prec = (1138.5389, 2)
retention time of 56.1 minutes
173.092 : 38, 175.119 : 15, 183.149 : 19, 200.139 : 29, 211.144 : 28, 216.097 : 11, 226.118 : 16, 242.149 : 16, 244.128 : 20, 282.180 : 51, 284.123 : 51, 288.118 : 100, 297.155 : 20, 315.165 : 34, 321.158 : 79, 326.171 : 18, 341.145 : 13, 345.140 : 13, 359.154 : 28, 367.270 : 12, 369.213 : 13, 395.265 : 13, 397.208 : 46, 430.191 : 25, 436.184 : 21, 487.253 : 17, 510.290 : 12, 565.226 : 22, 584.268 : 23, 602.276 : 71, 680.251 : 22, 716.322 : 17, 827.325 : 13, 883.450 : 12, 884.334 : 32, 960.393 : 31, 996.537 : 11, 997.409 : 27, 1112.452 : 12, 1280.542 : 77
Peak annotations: 321.158 [y2 +C[Propionamide]K], 436.184 [y3 +D], 565.226 [y4 +E], 680.251 [y5 +D], 827.325 [y6 +F], 884.334 [y7 +G], 1112.452 [y9 +DL], 1280.542 [y11 +PA], 173.092 [b2 +TA], 288.118 [b3 +D], 359.154 [b4 +A], 487.253 [b5 +K], 602.276 [b6 +D], 883.450 [b9 +PLA], 996.537 [b10 +I], 341.145 [b4-18], 584.268 [b6-18], 183.149 [internal-PL-28], 200.139 [internal-AK], 211.144 [internal-PL], 244.128 [internal-KD], 282.180 [internal-PLA], 284.123 [internal-PAD], 315.165 [internal-DAK], 326.171 [internal-DPL], 395.265 [internal-PLAI], 397.208 [internal-DPLA], 430.191 [internal-DAKD]
Plausible peptides:
#1 TADAKDPLAIPADLGFDEDC[Propionamide]K, probability 0.75

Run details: Digestion enzyme: trypsin. The spectra were recorded with HCD fragmentation.